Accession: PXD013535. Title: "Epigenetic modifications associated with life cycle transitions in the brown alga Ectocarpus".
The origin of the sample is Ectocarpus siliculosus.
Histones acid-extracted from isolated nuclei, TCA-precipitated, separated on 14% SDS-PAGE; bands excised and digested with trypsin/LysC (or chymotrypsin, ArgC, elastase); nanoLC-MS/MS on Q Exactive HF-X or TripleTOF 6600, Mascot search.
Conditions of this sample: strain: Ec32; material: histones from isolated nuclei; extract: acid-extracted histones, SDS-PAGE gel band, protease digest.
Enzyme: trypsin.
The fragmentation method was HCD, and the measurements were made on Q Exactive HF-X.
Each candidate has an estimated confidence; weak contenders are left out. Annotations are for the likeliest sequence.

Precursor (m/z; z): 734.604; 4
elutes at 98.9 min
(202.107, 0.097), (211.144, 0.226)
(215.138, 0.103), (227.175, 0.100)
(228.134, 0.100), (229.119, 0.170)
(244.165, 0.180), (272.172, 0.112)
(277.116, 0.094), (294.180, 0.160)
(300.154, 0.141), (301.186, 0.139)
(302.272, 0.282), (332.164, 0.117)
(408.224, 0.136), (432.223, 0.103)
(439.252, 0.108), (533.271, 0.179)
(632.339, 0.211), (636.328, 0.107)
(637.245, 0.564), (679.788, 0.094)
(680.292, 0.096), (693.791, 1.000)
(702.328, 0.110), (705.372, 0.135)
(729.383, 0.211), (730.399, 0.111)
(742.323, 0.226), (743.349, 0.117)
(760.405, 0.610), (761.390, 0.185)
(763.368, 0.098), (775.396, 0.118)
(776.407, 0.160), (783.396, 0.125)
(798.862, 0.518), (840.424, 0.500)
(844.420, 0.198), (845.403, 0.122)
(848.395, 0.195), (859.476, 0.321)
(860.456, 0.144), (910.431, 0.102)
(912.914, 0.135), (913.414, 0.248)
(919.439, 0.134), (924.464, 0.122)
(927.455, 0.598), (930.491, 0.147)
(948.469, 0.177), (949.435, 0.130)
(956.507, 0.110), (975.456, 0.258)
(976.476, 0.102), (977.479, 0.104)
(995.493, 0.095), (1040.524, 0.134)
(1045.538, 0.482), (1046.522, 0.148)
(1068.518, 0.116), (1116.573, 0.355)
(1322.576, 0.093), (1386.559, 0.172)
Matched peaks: y_2 +FK = 294.180, y_3 +N = 408.224, y_5 +EV = 636.328, y_6 +F = 783.396, y_7 +G = 840.424, y_8 +S = 927.455, y_9 +L = 1040.524, b_10^2 = 637.245, b_11 +I = 1386.559, b_11^2 = 693.791, b_12^2 +P = 742.323, b_13^2 +L = 798.862, b_14^2 +V = 848.395, b_15^2 +E = 912.914, y_8-NH3 = 910.431, b_11-CH4SO = 1322.576, int. VEA = 300.154, int. PLVE = 439.252, b_15^2 isotope = 913.414
Shortlist: {"RNDDLHM[Oxidation]DMEIPLVEALSGFEVNFK": "60%", "RNDDLHMDM[Oxidation]EIPLVEALSGFEVNFK": "40%"}
The doubt is over which residue is modified.
From protein: Heat shock protein 40 (Hsp, D7G5P1) | Residues: 302-326 | Neutral mass: 2934.387 Da